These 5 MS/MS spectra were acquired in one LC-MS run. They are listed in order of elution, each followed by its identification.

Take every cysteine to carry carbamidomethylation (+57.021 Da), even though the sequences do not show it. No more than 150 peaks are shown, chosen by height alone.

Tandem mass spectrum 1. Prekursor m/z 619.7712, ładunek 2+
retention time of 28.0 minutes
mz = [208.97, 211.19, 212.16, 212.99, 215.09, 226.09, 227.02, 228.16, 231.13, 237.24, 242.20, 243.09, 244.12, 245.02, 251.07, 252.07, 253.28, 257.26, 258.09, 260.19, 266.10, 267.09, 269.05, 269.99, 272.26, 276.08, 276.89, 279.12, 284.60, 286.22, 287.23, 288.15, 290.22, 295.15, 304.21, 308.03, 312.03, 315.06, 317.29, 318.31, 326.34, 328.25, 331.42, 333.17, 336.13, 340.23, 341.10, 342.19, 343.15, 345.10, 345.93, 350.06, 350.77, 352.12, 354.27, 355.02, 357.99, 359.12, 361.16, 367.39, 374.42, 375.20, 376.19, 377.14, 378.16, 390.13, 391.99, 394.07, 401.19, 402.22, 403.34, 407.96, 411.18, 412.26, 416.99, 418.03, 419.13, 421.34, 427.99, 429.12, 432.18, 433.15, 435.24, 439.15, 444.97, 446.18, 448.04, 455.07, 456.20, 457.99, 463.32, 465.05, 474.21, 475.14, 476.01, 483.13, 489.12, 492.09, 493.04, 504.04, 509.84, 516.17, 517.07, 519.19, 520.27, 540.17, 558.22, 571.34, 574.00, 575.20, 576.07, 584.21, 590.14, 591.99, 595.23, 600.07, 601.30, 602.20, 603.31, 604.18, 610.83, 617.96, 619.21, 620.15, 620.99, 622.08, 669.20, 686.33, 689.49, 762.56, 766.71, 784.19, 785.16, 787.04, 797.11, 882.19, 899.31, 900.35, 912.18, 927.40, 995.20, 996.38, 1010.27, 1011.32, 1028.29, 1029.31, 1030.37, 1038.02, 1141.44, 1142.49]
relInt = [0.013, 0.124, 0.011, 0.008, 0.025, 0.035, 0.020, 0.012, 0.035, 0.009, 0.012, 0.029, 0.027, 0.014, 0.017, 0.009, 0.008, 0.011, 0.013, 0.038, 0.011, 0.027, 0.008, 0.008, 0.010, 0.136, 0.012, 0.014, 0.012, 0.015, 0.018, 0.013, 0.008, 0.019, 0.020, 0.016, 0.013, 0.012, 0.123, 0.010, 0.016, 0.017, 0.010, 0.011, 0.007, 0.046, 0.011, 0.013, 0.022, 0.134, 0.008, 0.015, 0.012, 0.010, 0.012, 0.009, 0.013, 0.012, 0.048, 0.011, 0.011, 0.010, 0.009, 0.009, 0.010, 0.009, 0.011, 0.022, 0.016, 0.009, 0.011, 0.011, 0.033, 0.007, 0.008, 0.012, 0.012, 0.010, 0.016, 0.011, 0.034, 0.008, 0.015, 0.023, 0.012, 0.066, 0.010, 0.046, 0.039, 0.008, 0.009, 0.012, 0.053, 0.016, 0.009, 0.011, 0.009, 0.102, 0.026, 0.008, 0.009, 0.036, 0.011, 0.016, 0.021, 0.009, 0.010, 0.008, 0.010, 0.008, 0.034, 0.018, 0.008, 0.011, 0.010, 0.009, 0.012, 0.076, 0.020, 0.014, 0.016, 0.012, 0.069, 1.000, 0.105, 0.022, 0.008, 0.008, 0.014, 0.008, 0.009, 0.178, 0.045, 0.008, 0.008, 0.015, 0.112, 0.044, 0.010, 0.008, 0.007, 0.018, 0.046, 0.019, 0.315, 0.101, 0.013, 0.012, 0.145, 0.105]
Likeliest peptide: PLEDYEGMER
Reliability: 0.99
Modifications: none
Precursor error: -0.5 ppm
From protein: Actin-like segregation protein (alfA, S5DTP8)
Position in protein: 38-47
Measured neutral mass: 1237.528 Da
Fragment assignments:
b(2): 211.19
b(3): 340.23
y(3): 435.24
b(4): 455.07
y(4)-H2O: 474.21
y(4)-H2O isotope: 475.14
y(4): 492.09
y(4) isotope: 493.04
y(6): 784.19
y(6) isotope: 785.16
y(7): 899.31
y(7) isotope: 900.35
y(8)-H2O: 1010.27
y(8)-H2O isotope: 1011.32
y(8): 1028.29
y(8) isotope: 1029.31
y(9): 1141.44
y(9) isotope: 1142.49

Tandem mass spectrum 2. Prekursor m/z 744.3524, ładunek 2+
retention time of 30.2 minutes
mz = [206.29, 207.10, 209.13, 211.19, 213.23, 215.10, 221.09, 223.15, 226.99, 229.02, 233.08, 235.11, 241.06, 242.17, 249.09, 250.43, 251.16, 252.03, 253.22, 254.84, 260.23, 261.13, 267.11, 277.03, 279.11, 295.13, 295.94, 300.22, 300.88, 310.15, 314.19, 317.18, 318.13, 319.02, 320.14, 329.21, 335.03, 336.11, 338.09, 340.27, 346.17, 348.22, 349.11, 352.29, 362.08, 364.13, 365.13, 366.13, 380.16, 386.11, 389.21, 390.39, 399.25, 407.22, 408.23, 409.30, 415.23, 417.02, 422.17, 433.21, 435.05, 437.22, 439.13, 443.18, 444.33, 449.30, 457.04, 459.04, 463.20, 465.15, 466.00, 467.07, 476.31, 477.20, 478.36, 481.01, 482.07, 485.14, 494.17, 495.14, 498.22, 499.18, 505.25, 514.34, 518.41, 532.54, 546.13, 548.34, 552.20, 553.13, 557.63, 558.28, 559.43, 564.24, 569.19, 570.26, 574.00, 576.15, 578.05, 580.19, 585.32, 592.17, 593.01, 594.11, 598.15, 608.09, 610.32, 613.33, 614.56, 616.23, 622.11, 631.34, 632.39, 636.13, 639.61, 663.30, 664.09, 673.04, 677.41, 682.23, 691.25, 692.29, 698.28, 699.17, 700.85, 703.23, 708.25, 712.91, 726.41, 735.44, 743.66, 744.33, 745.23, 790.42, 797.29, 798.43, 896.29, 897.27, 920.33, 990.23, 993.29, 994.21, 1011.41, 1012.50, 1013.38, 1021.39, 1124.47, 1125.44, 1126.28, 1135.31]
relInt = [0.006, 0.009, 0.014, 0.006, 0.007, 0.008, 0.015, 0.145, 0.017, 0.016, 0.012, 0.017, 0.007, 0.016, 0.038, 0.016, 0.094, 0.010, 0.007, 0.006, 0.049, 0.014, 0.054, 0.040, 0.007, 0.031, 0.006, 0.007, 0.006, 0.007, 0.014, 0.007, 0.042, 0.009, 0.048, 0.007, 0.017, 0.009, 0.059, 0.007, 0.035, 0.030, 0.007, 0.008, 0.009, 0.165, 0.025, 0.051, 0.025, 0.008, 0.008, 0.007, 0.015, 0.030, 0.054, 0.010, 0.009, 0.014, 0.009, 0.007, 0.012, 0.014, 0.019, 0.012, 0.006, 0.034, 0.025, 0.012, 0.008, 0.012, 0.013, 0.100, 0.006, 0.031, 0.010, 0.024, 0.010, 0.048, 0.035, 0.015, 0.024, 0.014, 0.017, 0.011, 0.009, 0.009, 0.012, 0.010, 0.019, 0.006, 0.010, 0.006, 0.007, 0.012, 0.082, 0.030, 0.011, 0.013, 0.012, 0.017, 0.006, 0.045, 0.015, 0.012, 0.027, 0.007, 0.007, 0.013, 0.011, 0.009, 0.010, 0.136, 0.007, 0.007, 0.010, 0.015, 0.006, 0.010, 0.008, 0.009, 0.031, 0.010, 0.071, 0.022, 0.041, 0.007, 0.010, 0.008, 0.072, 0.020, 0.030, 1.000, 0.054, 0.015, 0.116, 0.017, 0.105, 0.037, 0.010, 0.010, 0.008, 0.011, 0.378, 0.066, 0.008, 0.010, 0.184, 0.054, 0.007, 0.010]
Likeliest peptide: PEHIDVVEAYCR
Reliability: 0.99
Modifications: only the fixed ones
Precursor error: +1.9 ppm
From protein: Aconitate hydratase A (citB, P09339)
Position in protein: 341-352
Measured neutral mass: 1486.690 Da
Fragment assignments:
b(2)-H2O: 209.13
b(2): 226.99
y(2)-NH3: 318.13
y(2): 335.03
b(3): 364.13
b(3) isotope: 365.13
b(4): 477.20
b(4) isotope: 478.36
y(3): 498.22
y(4)-NH3: 552.20
y(4)-NH3 isotope: 553.13
a(5): 564.24
y(4): 569.19
y(4) isotope: 570.26
b(5): 592.17
b(5) isotope: 593.01
y(10)++: 631.34
b(6): 691.25
b(6) isotope: 692.29
y(5): 698.28
y(5) isotope: 699.17
b(7): 790.42
y(6): 797.29
y(6) isotope: 798.43
y(7): 896.29
y(7) isotope: 897.27
y(8): 1011.41
y(8) isotope: 1012.50
y(9): 1124.47
y(9) isotope: 1125.44

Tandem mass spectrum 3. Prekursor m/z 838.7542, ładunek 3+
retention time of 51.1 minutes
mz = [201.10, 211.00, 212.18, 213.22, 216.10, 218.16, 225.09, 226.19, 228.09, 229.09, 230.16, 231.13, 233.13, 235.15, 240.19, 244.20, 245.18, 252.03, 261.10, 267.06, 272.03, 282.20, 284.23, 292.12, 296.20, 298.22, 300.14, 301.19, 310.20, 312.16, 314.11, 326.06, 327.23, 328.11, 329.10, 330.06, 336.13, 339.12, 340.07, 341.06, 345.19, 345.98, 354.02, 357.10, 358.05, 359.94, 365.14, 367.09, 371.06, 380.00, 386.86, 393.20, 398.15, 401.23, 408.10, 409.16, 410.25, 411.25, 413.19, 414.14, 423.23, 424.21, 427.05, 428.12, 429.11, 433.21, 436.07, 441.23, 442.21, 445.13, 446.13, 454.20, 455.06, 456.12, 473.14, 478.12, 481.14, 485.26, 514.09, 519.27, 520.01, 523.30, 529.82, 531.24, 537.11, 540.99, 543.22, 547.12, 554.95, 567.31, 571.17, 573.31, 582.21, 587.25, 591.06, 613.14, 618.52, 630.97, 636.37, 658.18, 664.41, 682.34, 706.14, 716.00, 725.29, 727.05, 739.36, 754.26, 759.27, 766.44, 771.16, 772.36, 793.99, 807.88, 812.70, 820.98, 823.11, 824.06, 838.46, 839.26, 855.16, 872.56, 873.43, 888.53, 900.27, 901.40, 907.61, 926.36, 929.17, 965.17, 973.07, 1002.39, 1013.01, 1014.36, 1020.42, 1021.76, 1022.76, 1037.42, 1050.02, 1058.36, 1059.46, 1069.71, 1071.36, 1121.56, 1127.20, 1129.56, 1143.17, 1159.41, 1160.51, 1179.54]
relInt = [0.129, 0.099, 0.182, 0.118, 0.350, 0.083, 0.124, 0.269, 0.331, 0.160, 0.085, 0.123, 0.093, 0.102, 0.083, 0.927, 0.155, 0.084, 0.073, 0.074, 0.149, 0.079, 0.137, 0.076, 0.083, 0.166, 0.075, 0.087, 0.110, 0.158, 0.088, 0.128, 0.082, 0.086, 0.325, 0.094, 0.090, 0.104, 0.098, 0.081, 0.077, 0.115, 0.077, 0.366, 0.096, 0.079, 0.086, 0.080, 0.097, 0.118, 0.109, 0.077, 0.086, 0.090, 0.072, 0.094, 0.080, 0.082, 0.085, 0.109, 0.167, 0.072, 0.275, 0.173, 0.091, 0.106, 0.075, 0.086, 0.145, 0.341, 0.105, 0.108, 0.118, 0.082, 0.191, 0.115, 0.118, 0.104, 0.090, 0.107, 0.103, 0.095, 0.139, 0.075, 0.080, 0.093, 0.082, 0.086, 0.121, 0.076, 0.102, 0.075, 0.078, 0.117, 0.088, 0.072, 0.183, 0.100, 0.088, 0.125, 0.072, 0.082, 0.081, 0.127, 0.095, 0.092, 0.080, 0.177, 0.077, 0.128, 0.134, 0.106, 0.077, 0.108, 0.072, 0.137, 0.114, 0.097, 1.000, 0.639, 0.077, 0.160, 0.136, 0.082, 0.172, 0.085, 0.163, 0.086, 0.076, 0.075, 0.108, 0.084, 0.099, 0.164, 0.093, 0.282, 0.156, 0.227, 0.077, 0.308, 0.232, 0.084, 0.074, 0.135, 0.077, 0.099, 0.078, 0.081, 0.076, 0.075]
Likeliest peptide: FTSHPALGDYQFLHEIAGNATPK
Reliability: 0.99
Modifications: none
Precursor error: +2.7 ppm
From protein: Uncharacterized protein YxjH (yxjH, P42319)
Position in protein: 124-146
Measured neutral mass: 2513.241 Da
Fragment assignments:
y(2): 244.20
y(3)-NH3: 328.11
b(3): 336.13
y(3): 345.19
y(4)-H2O: 398.15
a(4): 445.13
b(4)-H2O: 455.06
b(4): 473.14
y(6): 587.25
a(6): 613.14
y(7): 658.18
b(13)++: 739.36
b(7): 754.26
b(14)++: 807.88
b(9): 926.36
y(18)++: 973.07
y(10)-NH3: 1020.42
y(19)++: 1021.76
y(10): 1037.42
b(19)++: 1050.02
b(10)-H2O: 1071.36

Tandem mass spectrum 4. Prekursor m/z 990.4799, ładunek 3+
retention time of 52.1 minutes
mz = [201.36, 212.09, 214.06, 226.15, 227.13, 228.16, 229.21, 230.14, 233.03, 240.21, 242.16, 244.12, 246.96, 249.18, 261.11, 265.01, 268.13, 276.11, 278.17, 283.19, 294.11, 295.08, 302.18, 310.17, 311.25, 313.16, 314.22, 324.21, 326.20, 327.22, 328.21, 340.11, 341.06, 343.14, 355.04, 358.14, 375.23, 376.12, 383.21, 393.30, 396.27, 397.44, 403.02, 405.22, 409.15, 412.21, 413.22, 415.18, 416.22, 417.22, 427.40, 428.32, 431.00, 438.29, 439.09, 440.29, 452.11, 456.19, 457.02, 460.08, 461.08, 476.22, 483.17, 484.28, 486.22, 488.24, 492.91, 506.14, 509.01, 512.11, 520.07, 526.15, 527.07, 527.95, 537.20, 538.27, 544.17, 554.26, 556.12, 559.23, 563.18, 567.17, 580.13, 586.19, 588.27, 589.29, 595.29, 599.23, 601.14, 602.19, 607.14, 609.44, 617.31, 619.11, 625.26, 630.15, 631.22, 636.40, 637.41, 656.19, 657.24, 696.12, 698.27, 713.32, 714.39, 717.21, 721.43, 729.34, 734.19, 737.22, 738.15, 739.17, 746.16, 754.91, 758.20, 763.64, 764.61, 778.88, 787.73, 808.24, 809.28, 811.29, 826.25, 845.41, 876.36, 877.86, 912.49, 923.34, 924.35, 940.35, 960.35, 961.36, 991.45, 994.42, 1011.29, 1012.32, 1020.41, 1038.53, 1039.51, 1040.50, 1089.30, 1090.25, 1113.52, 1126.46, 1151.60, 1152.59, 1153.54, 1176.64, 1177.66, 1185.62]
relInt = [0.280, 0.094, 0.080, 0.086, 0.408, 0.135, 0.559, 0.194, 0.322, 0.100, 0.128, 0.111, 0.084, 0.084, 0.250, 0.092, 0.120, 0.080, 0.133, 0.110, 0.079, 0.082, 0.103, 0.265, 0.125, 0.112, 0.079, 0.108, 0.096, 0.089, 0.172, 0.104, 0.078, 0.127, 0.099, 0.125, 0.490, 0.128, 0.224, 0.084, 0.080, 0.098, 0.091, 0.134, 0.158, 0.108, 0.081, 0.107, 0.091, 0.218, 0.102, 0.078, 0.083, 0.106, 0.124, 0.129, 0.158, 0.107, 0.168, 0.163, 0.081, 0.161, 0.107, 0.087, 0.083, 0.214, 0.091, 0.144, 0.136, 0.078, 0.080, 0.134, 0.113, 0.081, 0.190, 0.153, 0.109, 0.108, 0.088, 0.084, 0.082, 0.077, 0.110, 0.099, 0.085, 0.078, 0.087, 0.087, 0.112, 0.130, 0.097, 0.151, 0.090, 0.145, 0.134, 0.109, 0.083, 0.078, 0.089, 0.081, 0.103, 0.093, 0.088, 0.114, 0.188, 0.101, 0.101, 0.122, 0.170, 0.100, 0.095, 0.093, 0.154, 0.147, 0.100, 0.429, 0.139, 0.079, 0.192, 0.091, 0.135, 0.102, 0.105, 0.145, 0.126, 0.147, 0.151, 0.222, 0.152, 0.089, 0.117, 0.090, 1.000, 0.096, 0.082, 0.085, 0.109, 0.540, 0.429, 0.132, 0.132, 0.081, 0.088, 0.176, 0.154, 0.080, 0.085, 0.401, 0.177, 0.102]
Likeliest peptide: GPIDGSWIYTQPEPYNIN(+0.98)GETVQVYK
Reliability: 0.95
Modifications: deamidation on N18
Precursor error: +1.6 ppm
From protein: Uncharacterized protein YtzB (ytzB, O32065)
Position in protein: 46-71
Measured neutral mass: 2968.418 Da
Fragment assignments:
a(3): 240.21
b(3): 268.13
y(2): 310.17
b(4): 383.21
y(3): 409.15
b(5): 440.29
y(4): 537.20
y(5): 636.40
b(7): 713.32
y(13)++: 763.64
y(8): 923.34
y(8) isotope: 924.35
y(9): 1038.53
y(9) isotope: 1039.51
y(10): 1151.60
y(10) isotope: 1152.59

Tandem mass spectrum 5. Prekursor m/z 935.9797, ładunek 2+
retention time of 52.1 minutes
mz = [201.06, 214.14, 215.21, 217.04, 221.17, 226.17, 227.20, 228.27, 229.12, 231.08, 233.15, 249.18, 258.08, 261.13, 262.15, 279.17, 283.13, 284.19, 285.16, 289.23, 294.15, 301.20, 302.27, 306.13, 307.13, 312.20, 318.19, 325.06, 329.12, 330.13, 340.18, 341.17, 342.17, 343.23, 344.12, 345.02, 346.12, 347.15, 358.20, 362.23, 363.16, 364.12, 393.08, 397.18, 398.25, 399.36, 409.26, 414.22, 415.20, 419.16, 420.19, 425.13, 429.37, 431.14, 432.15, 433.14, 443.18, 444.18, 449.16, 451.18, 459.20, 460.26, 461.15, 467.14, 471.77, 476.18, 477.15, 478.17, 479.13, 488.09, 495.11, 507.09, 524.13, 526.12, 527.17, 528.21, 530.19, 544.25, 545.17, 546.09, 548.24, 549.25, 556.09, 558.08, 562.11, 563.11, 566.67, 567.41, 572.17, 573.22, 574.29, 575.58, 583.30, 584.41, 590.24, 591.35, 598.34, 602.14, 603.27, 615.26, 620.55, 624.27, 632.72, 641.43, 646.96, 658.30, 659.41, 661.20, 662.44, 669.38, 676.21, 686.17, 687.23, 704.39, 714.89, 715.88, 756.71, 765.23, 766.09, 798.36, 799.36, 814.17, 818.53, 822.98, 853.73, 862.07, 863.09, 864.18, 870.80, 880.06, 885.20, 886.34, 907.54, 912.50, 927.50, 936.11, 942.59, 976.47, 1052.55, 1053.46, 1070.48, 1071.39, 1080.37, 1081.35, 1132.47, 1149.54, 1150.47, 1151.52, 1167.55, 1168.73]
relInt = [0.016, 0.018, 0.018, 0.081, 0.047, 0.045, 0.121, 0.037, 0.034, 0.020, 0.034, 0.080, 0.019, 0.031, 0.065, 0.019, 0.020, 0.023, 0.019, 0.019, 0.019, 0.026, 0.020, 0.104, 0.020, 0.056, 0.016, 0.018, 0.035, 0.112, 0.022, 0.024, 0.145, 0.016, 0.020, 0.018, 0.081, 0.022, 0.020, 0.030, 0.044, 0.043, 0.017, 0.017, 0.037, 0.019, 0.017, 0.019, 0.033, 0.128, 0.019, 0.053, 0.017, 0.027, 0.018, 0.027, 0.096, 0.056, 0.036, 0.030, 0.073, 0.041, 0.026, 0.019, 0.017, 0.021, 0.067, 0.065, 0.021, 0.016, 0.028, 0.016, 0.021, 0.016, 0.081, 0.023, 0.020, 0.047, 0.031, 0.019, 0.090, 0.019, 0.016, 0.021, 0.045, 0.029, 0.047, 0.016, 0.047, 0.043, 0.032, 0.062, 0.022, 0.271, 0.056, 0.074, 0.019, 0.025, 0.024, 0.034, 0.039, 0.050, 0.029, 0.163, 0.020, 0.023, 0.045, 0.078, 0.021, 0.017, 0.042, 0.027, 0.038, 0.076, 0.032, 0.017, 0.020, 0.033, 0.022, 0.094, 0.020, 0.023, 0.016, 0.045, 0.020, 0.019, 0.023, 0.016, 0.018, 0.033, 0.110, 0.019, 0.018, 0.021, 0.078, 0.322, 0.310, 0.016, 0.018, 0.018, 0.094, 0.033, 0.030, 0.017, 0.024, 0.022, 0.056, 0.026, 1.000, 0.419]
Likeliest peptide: ILDTFNPQGSHLEIMR
Reliability: 0.99
Modifications: none
Precursor error: +2.2 ppm
From protein: Uncharacterized protein YxbB (yxbB, P46326)
Position in protein: 139-154
Measured neutral mass: 1869.945 Da
Fragment assignments:
b(2): 227.20
y(2): 306.13
b(3): 342.17
a(4): 415.20
y(3): 419.16
y(3) isotope: 420.19
b(4)-H2O: 425.13
b(4): 443.18
y(4): 548.24
y(4) isotope: 549.25
b(5)-H2O: 572.17
y(10)++: 584.41
b(5): 590.24
y(11)++: 641.43
b(6)-NH3: 687.23
b(6): 704.39
y(6): 798.36
y(6) isotope: 799.36
b(8)-NH3: 912.50
y(8): 942.59
y(9): 1070.48
y(9) isotope: 1071.39
y(10)-H2O: 1149.54
y(10): 1167.55
y(10) isotope: 1168.73

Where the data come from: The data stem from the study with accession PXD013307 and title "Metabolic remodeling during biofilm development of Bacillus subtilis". The sample was prepared from Bacillus subtilis subsp. subtilis NCIB 3610 = ATCC 6051 = DSM 10. The sample was digested using trypsin. Note that fragmentation was by HCD. Fragment tolerance: 0.5 m/z.